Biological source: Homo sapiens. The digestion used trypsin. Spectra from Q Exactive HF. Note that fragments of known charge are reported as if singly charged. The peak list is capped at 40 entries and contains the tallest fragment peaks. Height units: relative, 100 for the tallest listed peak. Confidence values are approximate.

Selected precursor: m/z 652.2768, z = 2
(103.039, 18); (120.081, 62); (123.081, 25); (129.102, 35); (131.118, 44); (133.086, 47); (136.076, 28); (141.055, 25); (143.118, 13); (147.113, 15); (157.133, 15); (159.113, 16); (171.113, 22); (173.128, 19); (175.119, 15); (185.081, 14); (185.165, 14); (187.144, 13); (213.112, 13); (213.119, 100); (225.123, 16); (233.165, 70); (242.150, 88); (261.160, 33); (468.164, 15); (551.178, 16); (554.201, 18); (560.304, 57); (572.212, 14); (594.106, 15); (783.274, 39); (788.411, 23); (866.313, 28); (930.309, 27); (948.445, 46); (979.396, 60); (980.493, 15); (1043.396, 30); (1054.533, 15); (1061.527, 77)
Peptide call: FILM[+15.9949]DC[+57.0215]M[+15.9949]EGR (confidence 0.90)
Modified residues: oxidation on M4, carbamidomethylation on C6 and oxidation on M7 | Chemical formula: C53H86N14O18S3 | Monoisotopic mass: 1302.5407 Da | Mass error: -1.2 ppm | Cleavages seen: 4 of 9 | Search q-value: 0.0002 | Protein: Ragulator complex protein LAMTOR2 (LAMTOR2, Q9Y2Q5) | Organism: Homo sapiens | Residues whose order the peaks leave open: F1-I2, D5-G9
Marked peaks: 120.08 (immonium F), 175.12 (y1), 233.17 (a2), 261.16 (b2), 783.27 (y6), 866.31 (y7-64), 930.31 (y7), 979.40 (y8-64), 1043.40 (y8)